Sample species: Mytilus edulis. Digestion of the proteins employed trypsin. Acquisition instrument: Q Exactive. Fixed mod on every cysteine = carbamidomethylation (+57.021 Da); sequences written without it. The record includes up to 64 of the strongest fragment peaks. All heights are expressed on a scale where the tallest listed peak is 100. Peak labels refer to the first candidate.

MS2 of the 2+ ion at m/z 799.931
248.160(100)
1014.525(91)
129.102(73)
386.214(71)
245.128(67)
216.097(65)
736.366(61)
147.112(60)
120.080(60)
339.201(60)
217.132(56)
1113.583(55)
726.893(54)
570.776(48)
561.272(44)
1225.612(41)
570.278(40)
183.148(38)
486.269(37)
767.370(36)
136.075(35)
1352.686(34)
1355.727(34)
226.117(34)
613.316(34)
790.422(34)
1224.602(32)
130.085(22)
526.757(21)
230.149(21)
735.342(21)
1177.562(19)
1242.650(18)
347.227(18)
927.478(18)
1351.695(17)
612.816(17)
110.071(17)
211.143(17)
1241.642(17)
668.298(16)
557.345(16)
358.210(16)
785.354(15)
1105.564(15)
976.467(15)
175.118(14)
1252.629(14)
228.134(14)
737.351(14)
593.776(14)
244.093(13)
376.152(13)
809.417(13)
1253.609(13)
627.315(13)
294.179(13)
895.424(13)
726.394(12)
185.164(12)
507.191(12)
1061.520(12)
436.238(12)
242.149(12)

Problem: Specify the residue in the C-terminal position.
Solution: The residue is lysine (K).

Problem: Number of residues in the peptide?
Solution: The peptide is 14 residues long.

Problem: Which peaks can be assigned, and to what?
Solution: 147.11 y1 | 248.16 y2 | 347.23 y3 | 790.42 y7 | 927.48 y8 | 1014.53 y9 | 1113.58 y10 | 1241.64 y11 | 726.39 y13(2+) | 245.13 b2 | 358.21 b3 | 486.27 b4 | 526.76 b9(2+) | 570.28 b10(2+) | 1252.63 b11 | 1351.70 b12 | 129.10 y1-H2O | 130.09 y1-NH3 | 230.15 y2-H2O | 612.82 y11-NH3(2+) | 561.27 b10-H2O(2+) | 217.13 a2 | 183.15 int(PI-CO) | 211.14 int(PI) | 216.10 int(NE-CO) | 228.13 int(QV) | 242.15 int(IQ) | 244.09 int(NE) | 339.20 int(PIQ) | 110.07 imm H | 120.08 imm F | 570.78 b10(2+)+i | 1242.65 y11+i

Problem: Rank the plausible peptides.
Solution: FPIQVSHNESLVTK
Est. probability: 0.99